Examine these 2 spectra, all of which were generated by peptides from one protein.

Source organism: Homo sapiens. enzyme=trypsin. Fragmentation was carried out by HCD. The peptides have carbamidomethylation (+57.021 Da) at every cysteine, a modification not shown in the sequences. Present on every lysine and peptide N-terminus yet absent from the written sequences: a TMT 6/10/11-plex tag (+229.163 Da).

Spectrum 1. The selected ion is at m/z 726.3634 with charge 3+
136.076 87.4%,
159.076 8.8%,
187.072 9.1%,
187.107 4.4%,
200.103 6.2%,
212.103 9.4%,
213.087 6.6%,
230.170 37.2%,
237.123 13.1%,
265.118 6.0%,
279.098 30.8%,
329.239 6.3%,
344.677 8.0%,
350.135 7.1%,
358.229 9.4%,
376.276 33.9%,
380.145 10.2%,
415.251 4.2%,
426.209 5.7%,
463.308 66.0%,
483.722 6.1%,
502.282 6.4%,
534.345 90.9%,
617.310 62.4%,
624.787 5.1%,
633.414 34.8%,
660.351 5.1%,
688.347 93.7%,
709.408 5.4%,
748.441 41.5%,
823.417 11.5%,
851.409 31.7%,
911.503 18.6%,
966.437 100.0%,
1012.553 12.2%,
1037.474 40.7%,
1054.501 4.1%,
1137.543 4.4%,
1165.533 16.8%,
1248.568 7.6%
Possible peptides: {"QGSDAYDAQTYDVASK": "99%"}
Marked peaks:
136.076 87.4% "immonium Y",
159.076 8.8% "internal AS",
187.072 9.1% "internal DA",
187.107 4.4% "none",
200.103 6.2% "internal AQ",
212.103 9.4% "none",
213.087 6.6% "none",
230.170 37.2% "intact tag",
237.123 13.1% "internal TY-28",
265.118 6.0% "internal TY",
279.098 30.8% "internal YD",
329.239 6.3% "none",
344.677 8.0% "none",
350.135 7.1% "internal DAY",
358.229 9.4% "b1",
376.276 33.9% "y1",
380.145 10.2% "internal TYD",
415.251 4.2% "b2",
426.209 5.7% "none",
463.308 66.0% "y2",
483.722 6.1% "none",
502.282 6.4% "b3",
534.345 90.9% "y3",
617.310 62.4% "b4",
624.787 5.1% "none",
633.414 34.8% "y4",
660.351 5.1% "a5",
688.347 93.7% "b5",
709.408 5.4% "none",
748.441 41.5% "y5",
823.417 11.5% "a6",
851.409 31.7% "b6",
911.503 18.6% "y6",
966.437 100.0% "b7",
1012.553 12.2% "y7",
1037.474 40.7% "b8",
1054.501 4.1% "none",
1137.543 4.4% "a9",
1165.533 16.8% "b9",
1248.568 7.6% "b10-18"

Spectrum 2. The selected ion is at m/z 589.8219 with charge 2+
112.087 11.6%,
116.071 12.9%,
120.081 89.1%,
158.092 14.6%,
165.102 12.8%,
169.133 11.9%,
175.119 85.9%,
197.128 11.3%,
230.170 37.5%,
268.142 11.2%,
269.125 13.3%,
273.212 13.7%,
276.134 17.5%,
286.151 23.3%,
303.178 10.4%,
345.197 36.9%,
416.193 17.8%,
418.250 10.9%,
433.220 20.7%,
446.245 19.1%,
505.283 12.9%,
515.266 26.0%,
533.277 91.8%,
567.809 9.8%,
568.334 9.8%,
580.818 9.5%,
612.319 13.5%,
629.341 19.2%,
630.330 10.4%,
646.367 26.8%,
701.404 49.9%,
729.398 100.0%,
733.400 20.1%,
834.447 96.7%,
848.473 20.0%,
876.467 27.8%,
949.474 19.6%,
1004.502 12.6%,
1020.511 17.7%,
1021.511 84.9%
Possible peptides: {"DTSPVFQR": "99%"}
Marked peaks:
112.087 11.6% "immonium R-17",
116.071 12.9% "none",
120.081 89.1% "immonium F",
158.092 14.6% "y1-17",
165.102 12.8% "none",
169.133 11.9% "internal PV-28",
175.119 85.9% "y1",
197.128 11.3% "internal PV",
230.170 37.5% "intact tag",
268.142 11.2% "none",
269.125 13.3% "none",
273.212 13.7% "none",
276.134 17.5% "internal FQ",
286.151 23.3% "y2-17",
303.178 10.4% "y2",
345.197 36.9% "b1",
416.193 17.8% "none",
418.250 10.9% "a2",
433.220 20.7% "y3-17",
446.245 19.1% "b2",
505.283 12.9% "a3",
515.266 26.0% "b3-18",
533.277 91.8% "b3",
567.809 9.8% "none",
568.334 9.8% "none",
580.818 9.5% "parent-18(2+)",
612.319 13.5% "b4-18",
629.341 19.2% "y5-17",
630.330 10.4% "b4",
646.367 26.8% "y5",
701.404 49.9% "a5",
729.398 100.0% "b5",
733.400 20.1% "y6",
834.447 96.7% "y7",
848.473 20.0% "a6",
876.467 27.8% "b6",
949.474 19.6% "none",
1004.502 12.6% "none",
1020.511 17.7% "none",
1021.511 84.9% "none"

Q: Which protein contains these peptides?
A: Midasin (MDN1, Q9NU22).